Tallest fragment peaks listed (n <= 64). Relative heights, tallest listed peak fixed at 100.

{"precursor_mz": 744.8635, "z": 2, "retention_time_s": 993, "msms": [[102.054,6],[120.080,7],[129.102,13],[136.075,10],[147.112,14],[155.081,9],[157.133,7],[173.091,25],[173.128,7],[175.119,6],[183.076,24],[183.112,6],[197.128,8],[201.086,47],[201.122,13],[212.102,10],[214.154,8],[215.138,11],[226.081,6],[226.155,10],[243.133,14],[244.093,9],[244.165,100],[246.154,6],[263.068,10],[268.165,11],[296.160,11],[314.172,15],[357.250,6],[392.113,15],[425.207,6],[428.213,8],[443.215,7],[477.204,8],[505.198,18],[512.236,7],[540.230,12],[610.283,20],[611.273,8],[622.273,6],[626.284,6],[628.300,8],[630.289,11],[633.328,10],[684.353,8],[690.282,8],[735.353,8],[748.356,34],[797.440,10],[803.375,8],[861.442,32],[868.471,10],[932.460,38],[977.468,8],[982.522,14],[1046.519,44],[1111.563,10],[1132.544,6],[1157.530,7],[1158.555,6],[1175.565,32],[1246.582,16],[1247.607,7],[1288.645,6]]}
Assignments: 102.05 a1; 129.10 y1-H2O; 147.11 y1; 173.09 a2; 183.08 b2-H2O; 201.09 b2; 215.14 int IE-CO; 226.08 int EN-H2O; 226.16 y2-H2O; 243.13 int IE; 244.09 int EN; 244.17 y2; 263.07 int DM[+15.9949]; 296.16 b3-H2O; 314.17 b3; 357.25 y3; 392.11 int DM[+15.9949]E; 425.21 b4-H2O; 428.21 int AIEN; 443.22 b4; 505.20 int IDM[+15.9949]E; 540.23 b5-NH3; 610.28 b6-H2O; 611.27 b6-NH3; 628.30 b6; 633.33 y5; 684.35 y6-CH4SO; 748.36 y6; 797.44 y7-CH4SO; 861.44 y7; 982.52 y9-CH4SO; 1046.52 y9; 1111.56 y10-CH4SO; 1175.57 y10; 1288.65 y11
Candidate sequences: {"EAIENAIDM[+15.9949]EIPK": "99%"}
Modifications: oxidation on M9
Monoisotopic mass: 1487.7178 Da
Backbone bonds with an ion: 9 of 12

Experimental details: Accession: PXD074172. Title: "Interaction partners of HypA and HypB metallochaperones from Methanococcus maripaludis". Source species: Methanococcus maripaludis. Sample conditions: material: Strep-Tactin affinity-purified protein complexes. Digested with trypsin. The mass spectrometer was Orbitrap Fusion Lumos.